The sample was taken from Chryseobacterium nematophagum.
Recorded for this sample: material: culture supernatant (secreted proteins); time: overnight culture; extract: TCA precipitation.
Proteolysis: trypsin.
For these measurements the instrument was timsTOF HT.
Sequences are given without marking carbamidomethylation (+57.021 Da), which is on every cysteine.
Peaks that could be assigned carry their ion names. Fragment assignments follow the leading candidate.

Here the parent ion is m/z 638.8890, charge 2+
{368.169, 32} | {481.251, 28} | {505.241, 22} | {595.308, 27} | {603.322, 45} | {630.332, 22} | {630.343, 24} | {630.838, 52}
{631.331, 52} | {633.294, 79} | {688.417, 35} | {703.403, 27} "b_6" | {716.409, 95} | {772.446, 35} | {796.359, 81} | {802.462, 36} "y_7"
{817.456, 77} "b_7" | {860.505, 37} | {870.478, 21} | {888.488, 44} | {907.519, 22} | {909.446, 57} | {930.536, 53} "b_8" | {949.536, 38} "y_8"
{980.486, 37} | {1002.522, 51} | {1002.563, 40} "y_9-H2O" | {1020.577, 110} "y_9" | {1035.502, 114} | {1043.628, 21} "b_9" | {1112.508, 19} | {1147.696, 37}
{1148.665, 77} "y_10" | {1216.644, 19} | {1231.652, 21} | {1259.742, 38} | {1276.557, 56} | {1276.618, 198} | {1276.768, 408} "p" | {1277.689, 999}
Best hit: KKAFVENLLSK (0.90)
Mods: none
Formula: C59H101N15O16
Matched intensity: 27%
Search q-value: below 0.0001
Organism: Chryseobacterium nematophagum
Precursor neutral mass: 1275.763 Da